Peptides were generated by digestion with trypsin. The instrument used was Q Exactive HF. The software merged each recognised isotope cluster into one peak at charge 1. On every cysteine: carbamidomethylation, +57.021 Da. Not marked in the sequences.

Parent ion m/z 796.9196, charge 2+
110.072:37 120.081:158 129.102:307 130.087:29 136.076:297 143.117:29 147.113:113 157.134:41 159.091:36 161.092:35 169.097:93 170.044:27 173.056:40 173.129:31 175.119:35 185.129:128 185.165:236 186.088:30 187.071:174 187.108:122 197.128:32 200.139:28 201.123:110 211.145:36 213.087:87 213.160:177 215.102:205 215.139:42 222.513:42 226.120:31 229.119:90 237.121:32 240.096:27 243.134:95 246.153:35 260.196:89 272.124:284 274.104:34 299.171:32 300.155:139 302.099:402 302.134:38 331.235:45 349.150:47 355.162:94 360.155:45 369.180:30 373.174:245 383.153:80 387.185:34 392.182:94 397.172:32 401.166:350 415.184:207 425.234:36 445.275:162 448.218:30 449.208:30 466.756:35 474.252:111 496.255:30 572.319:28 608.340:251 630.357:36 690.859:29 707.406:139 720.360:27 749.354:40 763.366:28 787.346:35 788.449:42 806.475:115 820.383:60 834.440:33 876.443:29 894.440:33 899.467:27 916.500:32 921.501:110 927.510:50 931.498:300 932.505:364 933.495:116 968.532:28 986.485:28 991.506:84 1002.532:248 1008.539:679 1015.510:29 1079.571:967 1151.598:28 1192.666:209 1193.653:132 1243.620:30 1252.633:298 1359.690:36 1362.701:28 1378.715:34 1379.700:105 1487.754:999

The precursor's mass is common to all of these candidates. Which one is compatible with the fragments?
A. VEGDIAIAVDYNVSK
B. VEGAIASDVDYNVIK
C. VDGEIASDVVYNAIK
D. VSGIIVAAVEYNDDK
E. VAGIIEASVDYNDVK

C, peptide VDGEIASDVVYNAIK. For the b and y ions, the match counts are 7 for A, 3 for B, 16 for C, 2 for D and 1 for E.

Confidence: probable
Annotated peaks:
y1-H2O	129.102
y1-NH3	130.087
immonium Y	136.076
y1	147.113
a2	187.108
b2	215.102
y2	260.196
b3	272.124
int ASD	274.104
int NAI	299.171
int GEI	300.155
int DGE	302.099
int SDV	302.134
y3	331.235
int YNA	349.150
a4	373.174
b4-H2O	383.153
int IASD	387.185
b4	401.166
int DGEI	415.184
y4	445.275
int VYNA	448.218
y9-NH3^2	496.255
y5	608.340
y6	707.406
b8	787.346
y7	806.475
y8	921.501
y9-NH3	991.506
y9	1008.539
y10	1079.571
y11	1192.666
y13	1378.715